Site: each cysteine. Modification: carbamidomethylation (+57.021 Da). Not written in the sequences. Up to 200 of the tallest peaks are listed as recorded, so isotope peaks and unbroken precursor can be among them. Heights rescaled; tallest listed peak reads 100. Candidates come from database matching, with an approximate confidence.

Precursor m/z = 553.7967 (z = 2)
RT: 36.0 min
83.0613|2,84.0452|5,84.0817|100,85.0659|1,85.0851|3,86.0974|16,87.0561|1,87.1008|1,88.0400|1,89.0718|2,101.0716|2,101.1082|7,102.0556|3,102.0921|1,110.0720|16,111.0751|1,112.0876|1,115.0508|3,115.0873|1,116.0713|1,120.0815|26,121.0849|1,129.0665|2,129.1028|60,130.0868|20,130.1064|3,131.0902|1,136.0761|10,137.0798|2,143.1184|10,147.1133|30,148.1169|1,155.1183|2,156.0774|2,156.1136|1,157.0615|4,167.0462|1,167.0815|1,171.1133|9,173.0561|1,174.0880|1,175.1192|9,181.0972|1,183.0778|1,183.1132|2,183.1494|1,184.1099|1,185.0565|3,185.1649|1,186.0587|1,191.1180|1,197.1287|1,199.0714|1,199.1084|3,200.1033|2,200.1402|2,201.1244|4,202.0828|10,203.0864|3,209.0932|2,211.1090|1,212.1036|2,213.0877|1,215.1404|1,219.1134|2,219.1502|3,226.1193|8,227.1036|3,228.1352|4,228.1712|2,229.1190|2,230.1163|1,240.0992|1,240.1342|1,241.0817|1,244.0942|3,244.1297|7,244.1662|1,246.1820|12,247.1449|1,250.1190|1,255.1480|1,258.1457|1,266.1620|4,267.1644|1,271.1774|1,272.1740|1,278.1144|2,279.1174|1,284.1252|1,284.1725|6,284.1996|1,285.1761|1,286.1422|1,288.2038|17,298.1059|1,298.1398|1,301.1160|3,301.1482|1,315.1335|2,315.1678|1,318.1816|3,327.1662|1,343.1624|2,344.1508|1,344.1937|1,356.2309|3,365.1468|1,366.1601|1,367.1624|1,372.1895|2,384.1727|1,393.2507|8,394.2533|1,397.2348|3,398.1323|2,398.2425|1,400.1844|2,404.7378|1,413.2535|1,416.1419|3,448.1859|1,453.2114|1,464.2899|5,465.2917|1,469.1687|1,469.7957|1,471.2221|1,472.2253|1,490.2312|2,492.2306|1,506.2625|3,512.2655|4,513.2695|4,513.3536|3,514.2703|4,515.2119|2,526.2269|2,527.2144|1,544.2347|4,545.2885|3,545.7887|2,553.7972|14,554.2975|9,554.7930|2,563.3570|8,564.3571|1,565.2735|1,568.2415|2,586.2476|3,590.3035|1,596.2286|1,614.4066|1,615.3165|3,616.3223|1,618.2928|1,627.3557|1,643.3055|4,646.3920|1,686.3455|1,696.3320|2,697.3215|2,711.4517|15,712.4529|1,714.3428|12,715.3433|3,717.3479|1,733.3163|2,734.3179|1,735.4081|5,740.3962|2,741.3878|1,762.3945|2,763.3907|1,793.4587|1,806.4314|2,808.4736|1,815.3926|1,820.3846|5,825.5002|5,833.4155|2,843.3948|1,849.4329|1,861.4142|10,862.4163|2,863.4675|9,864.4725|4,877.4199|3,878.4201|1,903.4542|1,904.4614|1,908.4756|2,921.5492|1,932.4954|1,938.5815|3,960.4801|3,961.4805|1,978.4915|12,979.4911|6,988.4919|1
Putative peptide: KDGAGDVAFVK
Probability correct: 99%
PTMs: none; Formula: C49H79N13O16; Monoisotopic mass: 1105.5768 Da; Bonds covered: 9 of 10; From protein: Serotransferrin (TF, P02787); Location: 215-225; Protein's organism: Homo sapiens; Stretches of unproven order: G5-D6
Interpreted peaks: Imm-K-NH3 84.0817 | Imm-K-NH3 13C 85.0851 | Imm-D 88.0400 | a1 101.1082 | Imm-F 120.0815 | Imm-F 13C 121.0849 | y1-H2O 129.1028 | y1-NH3 130.0868 | y1-H2O 13C 130.1064 | y1-NH3 13C 131.0902 | y1 147.1133 | y1 13C 148.1169 | b2-H2O 226.1193 | b2-NH3 227.1036 | y2-H2O 228.1712 | internal-DGA 244.0942 | b2 244.1297 | y2 246.1820 | b3-NH3 284.1252 | internal-DVA 286.1422 | internal-DGAG 301.1160 | b3 301.1482 | internal-VAF 318.1816 | internal-AGDV 343.1624 | a4 344.1937 | b4 372.1895 | y3 393.2507 | y3 13C 394.2533 | y4 464.2899 | y4 13C 465.2917 | b6-H2O 526.2269 | b6-NH3 527.2144 | b6 544.2347 | precursor-NH3^2 545.2885 | precursor-NH3^2 13C 545.7887 | precursor^2 553.7972 | precursor^2 13C 554.2975 | y5 563.3570 | y5 13C 564.3571 | b7 643.3055 | a8 686.3455 | b8-H2O 696.3320 | b8-NH3 697.3215 | b8 714.3428 | b8 13C 715.3433 | y7 735.4081 | a9 833.4155 | b9-H2O 843.3948 | b9 861.4142 | b9 13C 862.4163 | y9 863.4675 | y9 13C 864.4725 | b10 960.4801 | b10 13C 961.4805 | y10 978.4915 | y10 13C 979.4911

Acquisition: Species sampled: Homo sapiens. Experimental condition: material: colon mucosa biopsy (sigmoid); clinical group: ulcerative colitis (non-inflamed tissue); method: nanoLC C18, Q Exactive Plus, positive DDA, label-free. Frag. method: HCD.